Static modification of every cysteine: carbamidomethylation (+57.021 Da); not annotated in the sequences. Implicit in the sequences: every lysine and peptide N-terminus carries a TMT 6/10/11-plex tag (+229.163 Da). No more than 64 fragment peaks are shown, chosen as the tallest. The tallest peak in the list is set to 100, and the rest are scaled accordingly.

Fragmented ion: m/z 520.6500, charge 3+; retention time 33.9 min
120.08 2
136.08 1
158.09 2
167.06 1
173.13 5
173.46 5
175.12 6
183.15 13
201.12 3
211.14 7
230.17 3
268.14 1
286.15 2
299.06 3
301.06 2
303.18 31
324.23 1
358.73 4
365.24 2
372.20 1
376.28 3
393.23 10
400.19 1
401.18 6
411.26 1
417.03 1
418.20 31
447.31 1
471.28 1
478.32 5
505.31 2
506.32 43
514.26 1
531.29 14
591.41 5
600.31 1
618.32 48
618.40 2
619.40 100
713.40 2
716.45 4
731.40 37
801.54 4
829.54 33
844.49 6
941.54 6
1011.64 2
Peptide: YLIPIISIN[Deamidated]GAR
Match probability: 99%
Chemical formula: C70[13C]4H123N16[15N]O19; Precursor mass error: -0.3 ppm; Explained intensity: 94%; Source protein: Adenylate kinase 9 (AK9, Q5TCS8); Residues: 1288-1299; Species: Homo sapiens; Stretches of unproven order: G10-A11
Peak assignments:
175.12: y1
303.18: y3
418.20: y4
531.29: y5
618.32: y6
731.40: y7
844.49: y8
941.54: y9
471.28: y9++
393.23: b1
506.32: b2
619.40: b3
716.45: b4
829.54: b5
158.09: y1-NH3
286.15: y3-NH3
400.19: y4-H2O
401.18: y4-NH3
514.26: y5-NH3
600.31: y6-H2O
713.40: y7-H2O
1011.64: b7-H2O
365.24: a1
478.32: a2
591.41: a3
801.54: a5
173.13: int(IS-CO)
183.15: int(IP-CO)
201.12: int(IS)
211.14: int(IP)
324.23: int(LIP)
411.26: int(PIIS)
136.08: Y immonium
230.17: whole tag

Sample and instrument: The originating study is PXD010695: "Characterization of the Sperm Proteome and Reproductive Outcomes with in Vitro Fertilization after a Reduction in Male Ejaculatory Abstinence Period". Sample origin: Homo sapiens. The sample: material: sperm from semen; clinical group: normal. Digested with trypsin. Acquisition: HCD on Orbitrap Fusion.